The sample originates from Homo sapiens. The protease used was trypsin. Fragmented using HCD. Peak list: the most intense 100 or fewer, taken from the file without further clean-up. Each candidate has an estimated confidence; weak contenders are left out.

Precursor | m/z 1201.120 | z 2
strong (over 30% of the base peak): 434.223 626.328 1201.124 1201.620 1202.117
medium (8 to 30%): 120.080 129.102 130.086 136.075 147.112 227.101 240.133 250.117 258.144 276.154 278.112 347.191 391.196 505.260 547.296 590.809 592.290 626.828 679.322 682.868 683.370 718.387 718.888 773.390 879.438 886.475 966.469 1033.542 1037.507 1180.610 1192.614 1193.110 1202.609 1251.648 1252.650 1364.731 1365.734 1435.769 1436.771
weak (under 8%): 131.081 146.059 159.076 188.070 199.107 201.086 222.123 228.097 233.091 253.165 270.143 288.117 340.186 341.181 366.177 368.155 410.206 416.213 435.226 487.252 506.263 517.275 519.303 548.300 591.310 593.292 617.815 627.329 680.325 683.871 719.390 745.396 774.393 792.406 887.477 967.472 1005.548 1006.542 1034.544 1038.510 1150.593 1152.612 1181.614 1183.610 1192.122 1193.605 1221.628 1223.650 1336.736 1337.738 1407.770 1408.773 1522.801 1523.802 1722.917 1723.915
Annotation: 147.112 y1+, 276.154 y2+, 347.191 y3+, 434.223 y4+, 505.260 y5+, 592.290 y6+, 679.322 y7+, 792.406 y8+, 879.438 y9+, 966.469 y10+, 1037.507 y11+, 1150.593 y12+, 1221.628 y13+, 278.112 b2+, 391.196 b3+, 547.296 b4+, 773.390 b6+, 886.475 b7+, 1033.542 b8+, 1180.610 b9+, 1251.648 b10+, 1364.731 b11+, 682.868 b11++, 1435.769 b12+, 718.387 b12++, 1522.801 b13+, 1722.917 b15+, 129.102 y1-H2O+, 130.086 y1-NH3+, 258.144 y2-H2O+, 416.213 y4-H2O+, 487.252 y5-H2O+, 250.117 a2+, 519.303 a4+, 745.396 a6+, 1005.548 a8+, 1152.612 a9+, 1223.650 a10+, 1336.736 a11+, 1407.770 a12+, 1192.122 precursor-H2O++, 1192.614 precursor-NH3++, 1201.124 precursor++, 131.081 AS-CO internal, 159.076 AS internal, 199.107 PE-CO internal, 201.086 AE internal, 227.101 PE internal, 288.117 SAE internal, 340.186 PEI internal, 366.177 FFA internal, 120.080 immonium F, 136.075 immonium Y, 435.226 y4+ M+1, 506.263 y5+ M+1, 548.300 b4+ M+1, 593.292 y6+ M+1, 680.325 y7+ M+1, 683.370 b11++ M+1, 683.871 b11++ M+2, 718.888 b12++ M+1, 719.390 b12++ M+2, 774.393 b6+ M+1, 887.477 b7+ M+1, 967.472 y10+ M+1, 1034.544 b8+ M+1, 1038.510 y11+ M+1, 1181.614 b9+ M+1, 1193.110 precursor-NH3++ M+1, 1193.605 precursor-NH3++ M+2, 1201.620 precursor++ M+1, 1202.117 precursor++ M+2, 1202.609 precursor++ M+3, 1252.650 b10+ M+1, 1337.738 a11+ M+1, 1365.734 b11+ M+1, 1408.773 a12+ M+1, 1436.771 b12+ M+1, 1523.802 b13+ M+1, 1723.915 b15+ M+1
Likeliest peptide: NYIRPEIFFALASSLSSASAEK, 0.99
Mods: none
Molecular formula: C109H169N27O34
Theoretical neutral mass: 2400.2325 Da
Protein match: Interleukin-37 (IL37, Q9NZH6)
Location: 84-105
Taxon: Homo sapiens
Neutral mass: 2400.225 Da
Residues the ladder does not order: N1-Y2, P5-E6